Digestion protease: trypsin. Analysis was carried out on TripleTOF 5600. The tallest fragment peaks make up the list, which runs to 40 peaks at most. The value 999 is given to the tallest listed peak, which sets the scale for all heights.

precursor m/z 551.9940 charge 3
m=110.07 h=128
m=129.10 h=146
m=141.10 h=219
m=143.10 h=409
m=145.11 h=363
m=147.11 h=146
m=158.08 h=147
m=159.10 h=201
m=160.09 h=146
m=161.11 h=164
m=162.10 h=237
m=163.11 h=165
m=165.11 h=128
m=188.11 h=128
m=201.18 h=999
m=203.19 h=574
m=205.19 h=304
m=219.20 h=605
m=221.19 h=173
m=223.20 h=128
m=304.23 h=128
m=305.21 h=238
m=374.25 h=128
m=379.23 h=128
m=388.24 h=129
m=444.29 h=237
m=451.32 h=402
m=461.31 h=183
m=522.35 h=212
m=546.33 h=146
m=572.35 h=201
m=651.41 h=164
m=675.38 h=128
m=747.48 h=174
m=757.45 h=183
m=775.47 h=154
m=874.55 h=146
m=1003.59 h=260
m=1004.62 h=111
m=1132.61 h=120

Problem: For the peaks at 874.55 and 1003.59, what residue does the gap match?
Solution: Subtraction gives 129.04, which matches the residue mass of glutamate (E) (129.04).

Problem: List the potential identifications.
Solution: (itraq8)-RQVSVEEAK(itraq8) - 0.99

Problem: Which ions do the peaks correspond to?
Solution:
305.21 intact tag
379.23 b4-H2O^2
388.24 b4^2
451.32 y1
461.31 b1
522.35 y2
546.33 parent-NH3^3
572.35 b2-NH3
651.41 y3
757.45 b4-H2O
775.47 b4
874.55 b5
1003.59 b6
1132.61 b7

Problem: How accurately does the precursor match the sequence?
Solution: Error in ppm: -4.2 (calculated m/z 551.9963).

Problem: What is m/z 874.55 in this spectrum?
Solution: The peak at m/z 874.55 comes from b5, that is, the first 5 residues (RQVSV), charge 1+.

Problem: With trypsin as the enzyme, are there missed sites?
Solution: Missed sites: 1, after R1.